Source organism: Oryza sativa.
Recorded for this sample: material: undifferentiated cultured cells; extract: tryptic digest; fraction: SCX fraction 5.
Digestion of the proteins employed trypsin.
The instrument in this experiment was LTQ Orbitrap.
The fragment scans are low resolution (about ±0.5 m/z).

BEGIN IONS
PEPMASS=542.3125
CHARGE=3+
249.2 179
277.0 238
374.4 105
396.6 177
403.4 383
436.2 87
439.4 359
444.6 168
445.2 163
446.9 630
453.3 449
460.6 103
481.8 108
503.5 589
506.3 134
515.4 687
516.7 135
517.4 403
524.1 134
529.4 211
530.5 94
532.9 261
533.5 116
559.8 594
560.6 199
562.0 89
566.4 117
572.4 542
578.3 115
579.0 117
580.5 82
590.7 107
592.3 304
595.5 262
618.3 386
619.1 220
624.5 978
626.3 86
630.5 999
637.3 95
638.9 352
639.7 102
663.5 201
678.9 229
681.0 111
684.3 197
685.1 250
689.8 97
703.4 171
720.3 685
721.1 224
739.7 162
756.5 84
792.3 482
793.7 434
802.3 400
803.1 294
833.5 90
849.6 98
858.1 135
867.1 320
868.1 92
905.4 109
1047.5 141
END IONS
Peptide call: IAIHNDQLGAFAVQK
Confidence: 99%
Precursor mass error: +26.0 ppm
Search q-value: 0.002
Neutral mass: 1623.916 Da
Residues whose order the peaks leave open: A2-Q7, V13-Q14
What each peak is: y4 (445.2), y5 (592.3), y6 (663.5), y7 (720.3), y8 (833.5), y14++ (756.5), b7 (792.3), b7++ (396.6), b8 (905.4), b8++ (453.3), b10++ (517.4), b11++ (590.7), b12++ (626.3), b14++ (739.7)